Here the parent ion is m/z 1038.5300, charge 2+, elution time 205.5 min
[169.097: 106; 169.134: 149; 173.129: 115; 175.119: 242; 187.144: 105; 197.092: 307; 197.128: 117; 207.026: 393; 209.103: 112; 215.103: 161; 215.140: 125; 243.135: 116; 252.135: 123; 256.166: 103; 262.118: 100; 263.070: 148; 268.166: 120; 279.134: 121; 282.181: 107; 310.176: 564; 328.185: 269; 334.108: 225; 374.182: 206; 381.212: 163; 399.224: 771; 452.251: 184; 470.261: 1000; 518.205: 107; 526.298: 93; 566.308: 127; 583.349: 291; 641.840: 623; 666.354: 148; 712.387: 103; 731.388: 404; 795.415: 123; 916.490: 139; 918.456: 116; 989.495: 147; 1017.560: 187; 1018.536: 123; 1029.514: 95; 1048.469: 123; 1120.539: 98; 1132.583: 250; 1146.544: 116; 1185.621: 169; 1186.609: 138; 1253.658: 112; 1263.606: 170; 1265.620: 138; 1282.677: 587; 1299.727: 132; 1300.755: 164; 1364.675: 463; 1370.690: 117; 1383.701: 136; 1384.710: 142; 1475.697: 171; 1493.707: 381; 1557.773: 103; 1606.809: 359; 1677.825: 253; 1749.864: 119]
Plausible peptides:
1. [Acetyl]-ATLAALETMDTGKPFLHAF: 0.99
Modifications: acetylation on the N-terminus; Elemental formula: C95H146N22O28S; Monoisotopic mass: 2075.0398 Da; Share of listed intensity explained: 58%; Bond coverage: 12 of 18; Order not fixed by the main ion series: A1-T2, G12-K13, P14-L16, H17-F19
Identified fragments:
TL-CO internal 187.144
b2-H2O 197.092
TL-H2O internal 197.128
HA internal 209.103
b2 215.103
TL internal 215.140
LE internal 243.135
LAA internal 256.166
b3-H2O 310.176
b3 328.185
y3 374.182
b4-H2O 381.212
b4 399.224
b5-H2O 452.251
b5 470.261
PFLHA internal 566.308
b6 583.349
b7 712.387
y6 731.388
b8-H2O 795.415
y8 916.490
y9 1017.560
p-H2O++ 1029.514
y10 1132.583
y11 1263.606
y12 1364.675
y13-H2O 1475.697
y13 1493.707
y14 1606.809
y15 1677.825

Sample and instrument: The sample material stems from Homo sapiens. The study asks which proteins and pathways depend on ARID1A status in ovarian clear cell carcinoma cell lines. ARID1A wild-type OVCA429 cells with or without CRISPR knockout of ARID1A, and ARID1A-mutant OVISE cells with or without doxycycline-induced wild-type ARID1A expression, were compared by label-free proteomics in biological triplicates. Experimental condition: strain: OVISE; material: cultured cells; genotype: ARID1A mutant with tet-inducible wild-type ARID1A; treatment: doxycycline (ARID1A induction); dose: 1 µg/ml; time: 96 h; medium: RPMI 1640 with 10% fetal calf serum. Note that fragmentation was by HCD.